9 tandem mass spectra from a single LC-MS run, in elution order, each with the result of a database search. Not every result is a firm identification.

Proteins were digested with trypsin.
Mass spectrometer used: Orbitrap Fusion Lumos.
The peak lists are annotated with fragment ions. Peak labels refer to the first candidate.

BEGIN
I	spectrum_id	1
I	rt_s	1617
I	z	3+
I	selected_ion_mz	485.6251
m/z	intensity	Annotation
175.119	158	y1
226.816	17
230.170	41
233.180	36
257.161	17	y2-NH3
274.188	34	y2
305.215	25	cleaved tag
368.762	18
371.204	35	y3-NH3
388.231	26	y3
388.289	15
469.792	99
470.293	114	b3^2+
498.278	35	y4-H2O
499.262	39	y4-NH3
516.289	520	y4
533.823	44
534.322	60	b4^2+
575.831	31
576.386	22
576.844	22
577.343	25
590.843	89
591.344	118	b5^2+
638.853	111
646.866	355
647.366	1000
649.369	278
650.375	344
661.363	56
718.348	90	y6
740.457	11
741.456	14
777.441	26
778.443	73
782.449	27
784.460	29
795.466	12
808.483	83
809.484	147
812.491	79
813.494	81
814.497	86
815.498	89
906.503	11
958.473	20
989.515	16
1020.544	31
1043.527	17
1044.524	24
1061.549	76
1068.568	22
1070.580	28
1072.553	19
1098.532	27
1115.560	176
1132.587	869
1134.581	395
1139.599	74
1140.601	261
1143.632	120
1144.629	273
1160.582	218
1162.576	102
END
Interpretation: [TMTpro]-K[TMTpro]SDQNVR [secure]
Modifications: a TMTpro tag on the N-terminus and a TMTpro tag on K1
Theoretical neutral mass: 1453.8498 Da

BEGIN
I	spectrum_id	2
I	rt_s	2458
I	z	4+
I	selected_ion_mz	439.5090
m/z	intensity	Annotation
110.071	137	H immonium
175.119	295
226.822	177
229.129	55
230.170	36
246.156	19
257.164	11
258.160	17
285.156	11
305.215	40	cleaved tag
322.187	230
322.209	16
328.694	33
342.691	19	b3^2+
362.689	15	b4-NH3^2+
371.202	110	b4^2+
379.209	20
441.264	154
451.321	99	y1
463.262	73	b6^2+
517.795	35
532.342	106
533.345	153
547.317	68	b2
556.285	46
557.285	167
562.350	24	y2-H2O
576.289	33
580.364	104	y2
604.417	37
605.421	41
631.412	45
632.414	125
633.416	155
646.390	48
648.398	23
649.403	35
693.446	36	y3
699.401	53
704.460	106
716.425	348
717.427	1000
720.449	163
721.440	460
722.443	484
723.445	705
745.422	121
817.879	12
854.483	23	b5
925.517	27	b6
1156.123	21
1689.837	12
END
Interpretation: [TMTpro]-NQHGLAHLEK[TMTpro] [probable]
Modifications: a TMTpro tag on the N-terminus and a TMTpro tag on K10
Theoretical neutral mass: 1754.0084 Da

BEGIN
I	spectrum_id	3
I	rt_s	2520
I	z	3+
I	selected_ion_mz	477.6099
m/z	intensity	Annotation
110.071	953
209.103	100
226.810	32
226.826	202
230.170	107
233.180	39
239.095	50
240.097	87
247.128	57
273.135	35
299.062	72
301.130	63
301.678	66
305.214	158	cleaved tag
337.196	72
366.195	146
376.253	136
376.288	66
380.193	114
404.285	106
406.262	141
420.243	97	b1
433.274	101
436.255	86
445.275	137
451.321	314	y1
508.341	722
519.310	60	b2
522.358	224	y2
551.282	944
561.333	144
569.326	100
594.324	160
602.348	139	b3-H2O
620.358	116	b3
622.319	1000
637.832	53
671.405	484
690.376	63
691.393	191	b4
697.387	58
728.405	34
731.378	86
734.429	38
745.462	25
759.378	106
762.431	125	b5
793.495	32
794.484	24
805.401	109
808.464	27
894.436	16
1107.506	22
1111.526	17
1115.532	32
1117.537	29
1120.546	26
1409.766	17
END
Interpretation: [TMTpro]-DVTAAM[Oxidation]AK[TMTpro] [probable]
Modifications: a TMTpro tag on the N-terminus, oxidation on M6 and a TMTpro tag on K8
Theoretical neutral mass: 1429.8096 Da
Likely also present: [TMTpro]-MDAHYGK[TMTpro] (3+), giving 508.341 y2, 551.282 b2, 622.319 b3, 671.405 y3, 759.378 b4, 808.464 y4

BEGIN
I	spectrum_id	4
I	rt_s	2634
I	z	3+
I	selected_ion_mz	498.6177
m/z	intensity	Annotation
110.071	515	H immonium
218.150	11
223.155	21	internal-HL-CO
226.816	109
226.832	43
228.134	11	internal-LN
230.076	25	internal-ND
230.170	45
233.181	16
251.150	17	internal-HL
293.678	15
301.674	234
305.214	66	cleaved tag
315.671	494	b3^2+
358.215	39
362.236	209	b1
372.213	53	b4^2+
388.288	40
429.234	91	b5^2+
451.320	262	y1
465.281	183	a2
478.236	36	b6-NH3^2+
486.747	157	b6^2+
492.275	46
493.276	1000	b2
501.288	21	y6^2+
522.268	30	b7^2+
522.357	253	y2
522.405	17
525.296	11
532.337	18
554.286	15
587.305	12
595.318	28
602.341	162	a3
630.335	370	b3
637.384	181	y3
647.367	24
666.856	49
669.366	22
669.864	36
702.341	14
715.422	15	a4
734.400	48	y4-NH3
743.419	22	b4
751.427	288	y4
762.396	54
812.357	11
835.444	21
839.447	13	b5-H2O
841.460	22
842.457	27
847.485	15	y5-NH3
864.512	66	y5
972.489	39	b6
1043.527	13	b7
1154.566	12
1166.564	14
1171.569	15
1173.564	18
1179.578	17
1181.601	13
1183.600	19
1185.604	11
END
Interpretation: [TMTpro]-GMHLNDAK[TMTpro] [secure]
Modifications: a TMTpro tag on the N-terminus and a TMTpro tag on K8
Theoretical neutral mass: 1492.8317 Da

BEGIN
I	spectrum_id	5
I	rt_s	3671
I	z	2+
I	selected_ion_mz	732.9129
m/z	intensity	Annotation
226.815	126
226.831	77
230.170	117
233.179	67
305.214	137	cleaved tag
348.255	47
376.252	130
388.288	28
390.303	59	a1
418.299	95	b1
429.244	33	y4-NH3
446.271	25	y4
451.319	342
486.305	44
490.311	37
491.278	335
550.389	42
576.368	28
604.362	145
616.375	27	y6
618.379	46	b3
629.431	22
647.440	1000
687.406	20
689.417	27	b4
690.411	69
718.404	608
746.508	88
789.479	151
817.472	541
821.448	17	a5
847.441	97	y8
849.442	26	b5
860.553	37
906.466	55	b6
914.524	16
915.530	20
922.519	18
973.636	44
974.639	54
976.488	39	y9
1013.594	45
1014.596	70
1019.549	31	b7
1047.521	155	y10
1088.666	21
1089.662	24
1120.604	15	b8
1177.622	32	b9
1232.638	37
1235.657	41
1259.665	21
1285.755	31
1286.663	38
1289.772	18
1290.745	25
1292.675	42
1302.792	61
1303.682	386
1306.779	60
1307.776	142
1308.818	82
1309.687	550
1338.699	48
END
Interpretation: [TMTpro]-IAEAC[Carbamidomethyl]GITGIR [uncertain]; or [TMTpro]-IAEAC[Carbamidomethyl]GITGLR [uncertain]
Likely also present: [TMTpro]-ADLNVPVK[TMTpro] (2+), giving 451.319 y1, 491.278 b2, 550.389 y2, 604.362 b3, 647.440 y3, 718.404 b4, 746.508 y4, 817.472 b5, 860.553 y5, 914.524 b6, 973.636 y6, 1013.594 b7, 1088.666 y7

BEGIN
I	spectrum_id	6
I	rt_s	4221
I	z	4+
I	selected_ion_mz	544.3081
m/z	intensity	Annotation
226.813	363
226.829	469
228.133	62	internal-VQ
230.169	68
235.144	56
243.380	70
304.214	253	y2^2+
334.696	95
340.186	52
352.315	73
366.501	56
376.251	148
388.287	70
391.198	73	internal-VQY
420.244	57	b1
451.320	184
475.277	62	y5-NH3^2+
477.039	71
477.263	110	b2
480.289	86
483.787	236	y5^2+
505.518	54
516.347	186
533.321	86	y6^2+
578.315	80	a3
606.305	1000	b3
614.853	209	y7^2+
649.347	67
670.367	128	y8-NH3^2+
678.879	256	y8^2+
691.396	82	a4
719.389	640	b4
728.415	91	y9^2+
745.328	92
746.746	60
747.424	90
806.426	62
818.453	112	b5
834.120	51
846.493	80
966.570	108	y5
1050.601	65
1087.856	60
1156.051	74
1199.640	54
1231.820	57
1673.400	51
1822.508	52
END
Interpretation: [TMTpro]-DGEIVQYVPFDK[TMTpro]R [secure]
Modifications: a TMTpro tag on the N-terminus and a TMTpro tag on K12
Theoretical neutral mass: 2173.2028 Da

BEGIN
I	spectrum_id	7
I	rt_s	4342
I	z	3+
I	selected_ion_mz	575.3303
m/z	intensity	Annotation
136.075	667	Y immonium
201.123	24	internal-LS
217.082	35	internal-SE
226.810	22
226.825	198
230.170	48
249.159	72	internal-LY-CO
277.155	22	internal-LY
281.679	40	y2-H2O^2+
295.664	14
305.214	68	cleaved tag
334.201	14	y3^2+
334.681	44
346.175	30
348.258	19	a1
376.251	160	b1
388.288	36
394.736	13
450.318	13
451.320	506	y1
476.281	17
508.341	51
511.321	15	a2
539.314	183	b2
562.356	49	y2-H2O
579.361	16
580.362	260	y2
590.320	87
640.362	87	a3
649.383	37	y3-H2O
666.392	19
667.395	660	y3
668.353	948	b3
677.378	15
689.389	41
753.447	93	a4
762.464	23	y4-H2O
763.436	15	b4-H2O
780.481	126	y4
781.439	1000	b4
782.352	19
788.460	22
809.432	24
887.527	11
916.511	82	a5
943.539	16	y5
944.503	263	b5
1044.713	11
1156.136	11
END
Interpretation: [TMTpro]-AYELYLSEK[TMTpro] [secure]
Modifications: a TMTpro tag on the N-terminus and a TMTpro tag on K9
Theoretical neutral mass: 1722.9689 Da

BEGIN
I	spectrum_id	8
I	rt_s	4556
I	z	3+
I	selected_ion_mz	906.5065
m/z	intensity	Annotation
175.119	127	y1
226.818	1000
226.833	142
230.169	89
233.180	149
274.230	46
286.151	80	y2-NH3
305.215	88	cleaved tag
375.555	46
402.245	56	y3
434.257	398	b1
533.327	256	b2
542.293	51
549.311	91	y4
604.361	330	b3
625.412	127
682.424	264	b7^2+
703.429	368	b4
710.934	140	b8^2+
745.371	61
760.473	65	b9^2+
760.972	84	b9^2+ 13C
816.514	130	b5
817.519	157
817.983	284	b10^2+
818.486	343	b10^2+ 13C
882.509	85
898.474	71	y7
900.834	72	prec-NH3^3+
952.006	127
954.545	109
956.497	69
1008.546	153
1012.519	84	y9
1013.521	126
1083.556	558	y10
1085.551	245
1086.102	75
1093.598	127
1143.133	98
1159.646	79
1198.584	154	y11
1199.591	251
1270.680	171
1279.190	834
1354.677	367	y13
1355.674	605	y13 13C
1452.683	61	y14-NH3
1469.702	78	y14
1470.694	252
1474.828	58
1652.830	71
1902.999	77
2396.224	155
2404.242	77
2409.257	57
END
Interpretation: [TMTpro]-EVAVIK[TMTpro]DGVDAGGSYVFVQR [secure]
Modifications: a TMTpro tag on the N-terminus and a TMTpro tag on K6
Theoretical neutral mass: 2716.5045 Da

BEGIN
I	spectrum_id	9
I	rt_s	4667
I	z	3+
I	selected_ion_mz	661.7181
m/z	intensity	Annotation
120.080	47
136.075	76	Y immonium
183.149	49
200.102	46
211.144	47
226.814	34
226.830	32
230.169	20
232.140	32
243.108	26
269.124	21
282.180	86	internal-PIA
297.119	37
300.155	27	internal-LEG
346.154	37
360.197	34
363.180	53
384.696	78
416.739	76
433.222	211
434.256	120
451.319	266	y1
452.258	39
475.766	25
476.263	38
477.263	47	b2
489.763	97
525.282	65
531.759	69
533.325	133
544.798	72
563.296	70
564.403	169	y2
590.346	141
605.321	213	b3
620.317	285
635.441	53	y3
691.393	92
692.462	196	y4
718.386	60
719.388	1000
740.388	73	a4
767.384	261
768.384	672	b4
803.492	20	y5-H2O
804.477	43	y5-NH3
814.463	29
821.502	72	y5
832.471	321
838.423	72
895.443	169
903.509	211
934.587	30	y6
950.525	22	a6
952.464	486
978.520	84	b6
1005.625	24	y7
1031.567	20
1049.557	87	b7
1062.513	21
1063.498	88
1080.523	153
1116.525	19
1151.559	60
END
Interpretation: [TMTpro]-GDQYPIALEGALK[TMTpro] [secure]
Modifications: a TMTpro tag on the N-terminus and a TMTpro tag on K13
Theoretical neutral mass: 1982.1334 Da
Likely also present: [TMTpro]-EVGELAQGGAFGSIMGR (3+), giving 232.140 y2, 363.180 y3, 476.263 y4, 533.325 b2, 563.296 y5, 590.346 b3, 620.317 y6, 719.388 b4, 767.384 y7, 832.471 b5, 838.423 y8, 895.443 y9, 903.509 b6, 952.464 y10, 1031.567 b7, 1080.523 y11, 1151.559 y12